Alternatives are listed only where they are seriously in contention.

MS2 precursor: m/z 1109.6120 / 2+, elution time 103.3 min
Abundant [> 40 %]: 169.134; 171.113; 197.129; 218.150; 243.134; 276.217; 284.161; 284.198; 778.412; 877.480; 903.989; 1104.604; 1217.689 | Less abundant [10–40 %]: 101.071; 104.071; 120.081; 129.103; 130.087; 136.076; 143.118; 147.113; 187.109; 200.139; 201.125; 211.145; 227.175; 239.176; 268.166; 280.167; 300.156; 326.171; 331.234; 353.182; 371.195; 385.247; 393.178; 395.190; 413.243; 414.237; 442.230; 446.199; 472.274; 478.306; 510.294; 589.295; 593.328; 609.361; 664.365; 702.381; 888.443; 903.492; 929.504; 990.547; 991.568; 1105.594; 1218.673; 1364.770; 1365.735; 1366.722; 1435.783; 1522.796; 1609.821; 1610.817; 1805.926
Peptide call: GLIEPVSSAFINLVNADFIAK
P(correct): 0.99
PTMs: none; Monoisotopic mass: 2217.2045 Da; Error: +2.2 ppm; Intensity explained: 68%; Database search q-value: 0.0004; Protein: D-3-phosphoglycerate dehydrogenase (AXG93_1333s1150, A0A176WQX5); Taxon: Marchantia polymorpha; Order taken from the database: G1-L2, N12-L13
Explained peaks:
120.081 Imm-F
129.103 y1-18
130.087 y1-17
143.118 a2
147.113 y1
169.134 internal-PV-28
171.113 b2
187.109 internal-VS
197.129 internal-PV
200.139 y2-18
201.125 y2-17
218.150 y2
227.175 internal-LI
243.134 internal-IE
284.161 internal-PVS
284.198 b3
326.171 internal-EPV
331.234 y3
371.195 internal-PVSS
385.247 a4
393.178 internal-SSAF
413.243 b4
442.230 internal-PVSSA
478.306 y4
510.294 b5
589.295 internal-PVSSAF
593.328 y5
609.361 b6
664.365 y6
778.412 y7
877.480 y8
903.492 y17^2
903.989 y17^2 iso1
1104.604 y10
1217.689 y11
1364.770 y12
1435.783 y13

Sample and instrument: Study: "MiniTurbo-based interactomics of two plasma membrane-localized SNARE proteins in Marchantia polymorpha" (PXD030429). Sample species: Marchantia polymorpha. The peptides result from digestion with trypsin. MS/MS on Q Exactive, fragmentation by HCD.